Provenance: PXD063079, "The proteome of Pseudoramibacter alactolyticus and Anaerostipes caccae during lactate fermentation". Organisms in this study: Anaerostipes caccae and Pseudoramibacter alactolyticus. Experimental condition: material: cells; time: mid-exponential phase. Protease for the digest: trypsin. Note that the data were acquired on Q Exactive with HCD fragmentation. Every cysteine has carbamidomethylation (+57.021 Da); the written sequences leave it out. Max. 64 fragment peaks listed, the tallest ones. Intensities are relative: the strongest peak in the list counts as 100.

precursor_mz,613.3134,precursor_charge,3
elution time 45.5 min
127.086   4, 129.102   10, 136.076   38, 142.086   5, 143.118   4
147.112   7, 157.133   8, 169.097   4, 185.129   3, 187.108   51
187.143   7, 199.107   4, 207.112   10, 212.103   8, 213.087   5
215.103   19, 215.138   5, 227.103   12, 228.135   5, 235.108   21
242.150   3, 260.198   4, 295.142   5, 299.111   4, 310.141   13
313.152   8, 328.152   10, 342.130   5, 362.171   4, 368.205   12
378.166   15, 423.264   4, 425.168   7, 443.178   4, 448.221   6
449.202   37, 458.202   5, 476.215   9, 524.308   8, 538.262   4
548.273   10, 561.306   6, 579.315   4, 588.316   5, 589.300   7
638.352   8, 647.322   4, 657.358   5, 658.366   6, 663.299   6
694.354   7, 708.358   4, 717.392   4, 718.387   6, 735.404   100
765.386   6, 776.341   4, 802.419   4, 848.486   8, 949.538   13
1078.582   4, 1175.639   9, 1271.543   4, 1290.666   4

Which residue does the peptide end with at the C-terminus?
Lysine, i.e. K.

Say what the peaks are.
147.11: y1 +K
260.20: y2 +L
423.26: y3 +Y
524.31: y4 +T
638.35: y5 +N
735.40: y6 +P
368.21: y6^2+
848.49: y7 +I
949.54: y8 +T
1078.58: y9 +E
1175.64: y10 +P
588.32: y10^2+
1290.67: y11 +D
215.10: b2 +DV
378.17: b3 +Y
449.20: b4 +A
548.27: b5 +V
663.30: b6 +D
129.10: y1-H2O
717.39: y6-H2O
718.39: y6-NH3
579.32: y10-H2O^2+
187.11: a2
187.14: int. TI-CO
199.11: int. PE-CO
207.11: int. YA-CO
212.10: int. PN
213.09: int. DP
215.14: int. TI
227.10: int. PE
235.11: int. YA
295.14: int. PNT-H2O
310.14: int. PET-H2O
313.15: int. PNT
328.15: int. PET
342.13: int. DPE
443.18: int. DPET
476.22: int. PNTY
589.30: int. PNTYL
136.08: imm Y

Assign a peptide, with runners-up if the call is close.
DVYAVDPETIPNTYLK (prob. 99%)

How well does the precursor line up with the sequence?
Theory gives m/z 613.3121; the error is then +2.1 ppm.